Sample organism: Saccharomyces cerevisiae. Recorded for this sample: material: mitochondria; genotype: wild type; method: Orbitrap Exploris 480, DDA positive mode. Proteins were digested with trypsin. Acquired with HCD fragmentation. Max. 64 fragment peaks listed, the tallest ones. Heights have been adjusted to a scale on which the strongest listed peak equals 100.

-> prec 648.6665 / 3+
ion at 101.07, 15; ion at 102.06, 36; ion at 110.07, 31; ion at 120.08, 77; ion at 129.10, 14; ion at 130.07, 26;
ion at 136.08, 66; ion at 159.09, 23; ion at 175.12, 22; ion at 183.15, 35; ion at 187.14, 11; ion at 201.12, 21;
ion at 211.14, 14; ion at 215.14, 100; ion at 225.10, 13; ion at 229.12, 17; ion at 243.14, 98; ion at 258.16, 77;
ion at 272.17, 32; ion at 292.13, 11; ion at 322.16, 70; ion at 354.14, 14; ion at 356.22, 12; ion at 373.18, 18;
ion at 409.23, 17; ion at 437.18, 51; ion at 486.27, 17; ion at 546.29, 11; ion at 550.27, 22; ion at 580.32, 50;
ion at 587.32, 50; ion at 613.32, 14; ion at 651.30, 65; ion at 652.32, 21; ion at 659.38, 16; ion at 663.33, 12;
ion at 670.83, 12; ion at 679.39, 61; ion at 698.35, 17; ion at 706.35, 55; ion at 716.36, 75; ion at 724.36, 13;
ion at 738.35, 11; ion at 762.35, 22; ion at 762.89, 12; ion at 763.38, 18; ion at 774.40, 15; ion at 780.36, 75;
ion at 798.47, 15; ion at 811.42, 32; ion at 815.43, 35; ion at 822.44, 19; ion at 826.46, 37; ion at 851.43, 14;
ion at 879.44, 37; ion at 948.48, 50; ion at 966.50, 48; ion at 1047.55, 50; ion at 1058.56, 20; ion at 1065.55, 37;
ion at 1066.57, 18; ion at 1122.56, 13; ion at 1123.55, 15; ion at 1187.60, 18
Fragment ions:
175.12 → y(1) +R
322.16 → y(2) +M[+15.9949]
437.18 → y(3) +D
550.27 → y(4) +I
780.36 → y(6) +ET
879.44 → y(7) +V
1122.56 → y(10) +GSV
738.35 → y(13)²⁺ +SHE
851.43 → y(15)²⁺ +IL
243.14 → b(2) +LE
356.22 → b(3) +I
822.44 → b(7)
966.50 → b(9) +GS
1065.55 → b(10) +V
258.16 → y(2)-CH4SO
373.18 → y(3)-CH4SO
486.27 → y(4)-CH4SO
587.32 → y(5)-CH4SO
716.36 → y(6)-CH4SO
762.35 → y(6)-H2O
815.43 → y(7)-CH4SO
1187.60 → y(11)-CH4SO
706.35 → y(13)-CH4SO²⁺
948.48 → b(9)-H2O
1047.55 → b(10)-H2O
215.14 → a(2)
354.14 → internal-SHE
102.06 → E immonium
110.07 → H immonium
ID: LEILSHEGSVVETIDM[+15.9949]R (confidence 0.99)
Modified residues: oxidation on M16; Molecular formula: C82H138N22O30S; Mass error: +5.5 ppm; Intensity explained: 58%; Backbone bonds with an ion: 11 of 16; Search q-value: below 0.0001; Protein: Large ribosomal subunit protein mL61 (MRP49, P32388); Neutral mass: 1942.978 Da